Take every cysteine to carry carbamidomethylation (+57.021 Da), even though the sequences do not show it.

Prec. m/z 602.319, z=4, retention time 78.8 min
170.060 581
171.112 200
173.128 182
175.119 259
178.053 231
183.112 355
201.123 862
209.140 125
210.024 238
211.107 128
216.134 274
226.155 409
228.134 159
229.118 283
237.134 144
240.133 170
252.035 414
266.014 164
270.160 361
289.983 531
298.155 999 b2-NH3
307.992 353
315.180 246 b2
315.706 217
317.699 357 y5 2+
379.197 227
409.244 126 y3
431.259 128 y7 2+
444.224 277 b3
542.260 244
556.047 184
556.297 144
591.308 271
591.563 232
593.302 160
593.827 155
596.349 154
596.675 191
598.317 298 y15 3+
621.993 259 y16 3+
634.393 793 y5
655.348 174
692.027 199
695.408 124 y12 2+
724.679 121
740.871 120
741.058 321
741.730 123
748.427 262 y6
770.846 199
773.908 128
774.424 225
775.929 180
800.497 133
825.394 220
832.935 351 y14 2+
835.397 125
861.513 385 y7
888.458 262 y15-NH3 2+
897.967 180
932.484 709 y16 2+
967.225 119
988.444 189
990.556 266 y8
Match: WKEVAQDCTKAVELNPKYVK
Conf.: 0.99
Molecular formula: C108H172N28O32S | Calculated monoisotopic mass: 2405.2413 Da | Bonds covered: 11 of 19 | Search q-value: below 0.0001 | Neutral mass: 2405.247 Da

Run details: Species in the dataset: Homo sapiens and Mus musculus. Cleaved with trypsin. The instrument in this experiment was Q Exactive.